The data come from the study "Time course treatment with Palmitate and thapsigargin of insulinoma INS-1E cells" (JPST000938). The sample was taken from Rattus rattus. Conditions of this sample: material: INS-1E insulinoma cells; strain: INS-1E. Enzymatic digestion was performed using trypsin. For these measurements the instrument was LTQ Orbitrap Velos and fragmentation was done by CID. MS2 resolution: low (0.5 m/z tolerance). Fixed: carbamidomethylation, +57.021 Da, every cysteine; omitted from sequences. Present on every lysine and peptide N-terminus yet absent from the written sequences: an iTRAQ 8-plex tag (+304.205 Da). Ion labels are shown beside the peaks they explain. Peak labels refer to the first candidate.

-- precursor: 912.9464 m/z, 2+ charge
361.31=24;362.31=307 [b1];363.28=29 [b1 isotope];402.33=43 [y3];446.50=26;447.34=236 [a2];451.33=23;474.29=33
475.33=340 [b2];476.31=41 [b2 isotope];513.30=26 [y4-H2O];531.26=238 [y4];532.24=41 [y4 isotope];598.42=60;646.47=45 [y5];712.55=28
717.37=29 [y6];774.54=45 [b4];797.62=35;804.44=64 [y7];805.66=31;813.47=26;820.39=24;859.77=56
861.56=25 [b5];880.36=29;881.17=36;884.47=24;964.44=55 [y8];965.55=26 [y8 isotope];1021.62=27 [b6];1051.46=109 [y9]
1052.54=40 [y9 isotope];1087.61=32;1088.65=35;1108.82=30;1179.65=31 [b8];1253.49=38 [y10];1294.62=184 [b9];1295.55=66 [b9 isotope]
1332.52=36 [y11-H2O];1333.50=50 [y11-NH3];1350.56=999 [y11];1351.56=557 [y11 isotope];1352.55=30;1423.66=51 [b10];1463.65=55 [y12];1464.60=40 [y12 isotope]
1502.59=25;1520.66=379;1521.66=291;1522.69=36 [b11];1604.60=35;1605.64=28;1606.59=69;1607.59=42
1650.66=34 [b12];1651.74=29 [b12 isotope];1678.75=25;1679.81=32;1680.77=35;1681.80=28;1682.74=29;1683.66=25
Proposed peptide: GLPW(ox)SCSADEVQR 85%; alternatively GLP(ox)WSCSADEVQR 5%
The site of the modification is ambiguous.
Molecular formula: C70[13C]7H121N22[15N]O26S
Monoisotopic mass: 1823.8779 Da
Measured neutral mass: 1823.878 Da